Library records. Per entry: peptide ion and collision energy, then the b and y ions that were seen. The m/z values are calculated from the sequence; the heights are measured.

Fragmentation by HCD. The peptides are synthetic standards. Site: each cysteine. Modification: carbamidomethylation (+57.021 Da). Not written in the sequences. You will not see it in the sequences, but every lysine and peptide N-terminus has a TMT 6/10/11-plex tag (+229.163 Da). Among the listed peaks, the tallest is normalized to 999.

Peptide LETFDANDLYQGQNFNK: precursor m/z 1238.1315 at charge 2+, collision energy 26
343.254   270 b1
376.276   340 y1
472.297   390 b2
490.319   280 y2
573.345   230 b3
637.387   200 y3
720.413   180 b4
751.430   280 y4
835.440   999 b5
879.489   100 y5
906.477   200 b6
936.510   480 y6
1020.520   150 b7
1064.569   320 y7
1135.547   679 b8
1227.632   280 y8
1248.631   260 b9
1340.716   380 y9
1411.694   210 b10
1455.743   100 y10
1539.753   150 b11
1569.786   90 y11
1596.774   40 b12
1640.823   270 y12
1724.833   50 b13
1755.850   60 y13
1838.876   30 b14
1902.918   40 y14
1985.944   30 b15

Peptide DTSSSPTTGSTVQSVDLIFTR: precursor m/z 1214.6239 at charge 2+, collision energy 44
175.119   569 y1
276.167   150 y2
345.197   829 b1
423.235   180 y3
446.245   390 b2
533.277   410 b3
536.319   110 y4
620.309   420 b4
649.403   999 y5
707.341   569 b5
764.430   110 y6
863.499   40 y7
905.441   160 b7
950.531   100 y8
1006.489   40 b8
1063.510   40 b9
1150.542   70 b10
1251.590   50 b11
1365.737   40 y12
1422.759   50 y13

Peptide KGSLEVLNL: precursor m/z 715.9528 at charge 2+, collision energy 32
246.145   120 y2
359.229   30 y3
422.786   50 b4^2+
487.308   809 b5^2+
536.842   999 b6^2+
587.428   30 b1
593.384   769 b7^2+
650.405   589 b8^2+
731.482   20 b3
844.566   20 b4
973.608   120 b5
1072.677   100 b6
1185.761   60 b7

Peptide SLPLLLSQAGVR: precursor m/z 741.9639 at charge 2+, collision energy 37
175.119   250 y1
274.187   10 y2
317.202   799 b1
331.209   40 y3
402.246   30 y4
430.286   669 b2
527.339   50 b3
530.305   40 y5
617.337   120 y6
640.423   260 b4
730.421   150 y7
753.507   330 b5
843.505   130 y8
866.591   160 b6
953.623   60 b7
956.589   70 y9
1053.641   999 y10
1081.682   30 b8
1152.719   30 b9
1166.726   150 y11
1209.740   50 b10

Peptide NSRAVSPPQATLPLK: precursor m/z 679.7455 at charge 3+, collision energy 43
293.710   40 y3^2+
294.177   360 b3^2+
329.695   120 b4^2+
344.213   190 b1
376.276   999 y1
379.230   70 b5^2+
422.746   120 b6^2+
431.245   70 b2
471.272   170 b7^2+
489.360   380 y2
519.798   260 b8^2+
583.828   390 b9^2+
586.413   789 y3
619.346   100 b10^2+
658.383   80 b4
699.497   70 y4
757.452   60 b5
844.484   110 b6
1166.648   30 b9